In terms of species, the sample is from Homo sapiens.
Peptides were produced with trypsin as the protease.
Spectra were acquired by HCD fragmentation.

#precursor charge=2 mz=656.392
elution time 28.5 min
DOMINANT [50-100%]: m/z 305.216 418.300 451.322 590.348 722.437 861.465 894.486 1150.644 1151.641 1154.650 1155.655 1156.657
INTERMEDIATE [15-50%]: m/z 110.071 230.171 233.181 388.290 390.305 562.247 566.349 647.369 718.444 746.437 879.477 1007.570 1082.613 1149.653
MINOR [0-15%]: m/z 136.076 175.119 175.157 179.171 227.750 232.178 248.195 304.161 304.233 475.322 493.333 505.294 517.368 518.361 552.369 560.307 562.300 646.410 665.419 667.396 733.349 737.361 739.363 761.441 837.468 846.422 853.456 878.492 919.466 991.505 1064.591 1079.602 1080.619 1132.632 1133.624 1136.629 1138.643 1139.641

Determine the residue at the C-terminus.
Lysine, i.e. K.

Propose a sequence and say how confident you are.
[TMTpro]-LGDGVDK[TMTpro]
Reliability: 99%

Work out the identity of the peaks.
305.216 = whole tag | 390.305 = a1 | 418.300 = b1 | 451.322 = y1 | 475.322 = b2 | 566.349 = y2 | 590.348 = b3 | 647.369 = b4 | 665.419 = y3 | 718.444 = a5 | 722.437 = y4 | 746.437 = b5 | 837.468 = y5 | 861.465 = b6 | 894.486 = y6

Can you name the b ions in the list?
b1, b2, b3, b4, b5 and b6.

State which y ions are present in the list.
y1, y2, y3, y4, y5 and y6.

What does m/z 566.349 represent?
m/z 566.349: y2, the last 2 residues (DK), charge 1+.